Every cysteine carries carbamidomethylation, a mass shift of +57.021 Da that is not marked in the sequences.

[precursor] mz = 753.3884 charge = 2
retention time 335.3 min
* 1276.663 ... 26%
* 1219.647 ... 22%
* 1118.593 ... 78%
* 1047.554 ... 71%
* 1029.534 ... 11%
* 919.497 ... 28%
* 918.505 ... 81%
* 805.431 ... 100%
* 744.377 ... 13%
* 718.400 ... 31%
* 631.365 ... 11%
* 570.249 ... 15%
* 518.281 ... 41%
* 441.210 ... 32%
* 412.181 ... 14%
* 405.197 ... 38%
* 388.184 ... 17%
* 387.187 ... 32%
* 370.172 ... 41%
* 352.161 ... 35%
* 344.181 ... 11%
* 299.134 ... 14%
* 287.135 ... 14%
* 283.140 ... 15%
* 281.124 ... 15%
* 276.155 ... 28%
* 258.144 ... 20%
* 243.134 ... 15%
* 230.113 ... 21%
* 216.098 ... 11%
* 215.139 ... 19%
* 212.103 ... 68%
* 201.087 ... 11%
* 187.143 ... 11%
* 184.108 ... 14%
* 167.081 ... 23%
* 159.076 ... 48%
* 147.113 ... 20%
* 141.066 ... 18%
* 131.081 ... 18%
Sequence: ASAGTAEISSIIEEK
Estimated probability: 99%
Runners-up: none close
Mods: none
Theoretical neutral mass: 1504.7621 Da
Mass error: +0.1 ppm
Explained intensity: 83%
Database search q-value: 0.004
Protein match: ATPase F1/V1/A1 complex alpha/beta subunit N-terminal domain-containing protein (TRIADDRAFT_9810, B3SF47)
Termini: one end was not made by the enzyme
Peaks accounted for: y1 at 147.113, y2 at 276.155, y3 at 405.197, y4 at 518.281, y5 at 631.365, y6 at 718.400, y7 at 805.431, y8 at 918.505, y9 at 1047.554, y10 at 1118.593, y11 at 1219.647, y12 at 1276.663, b2 at 159.076, b3 at 230.113, b4 at 287.135, b5 at 388.184, y2-H2O at 258.144, y3-H2O at 387.187, b2-H2O at 141.066, b3-H2O at 212.103, b5-H2O at 370.172, b6-H2O at 441.210, b7-H2O at 570.249, a2 at 131.081, prec-H2O^2 at 744.377, int. AE at 201.087, int. EI-CO at 215.139, int. SAG at 216.098, int. EI at 243.134

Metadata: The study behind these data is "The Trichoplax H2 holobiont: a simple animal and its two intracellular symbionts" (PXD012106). Sample from Trichoplax sp. H2. The protease used was trypsin. Peptides were fragmented with HCD and the spectra were recorded on Q Exactive.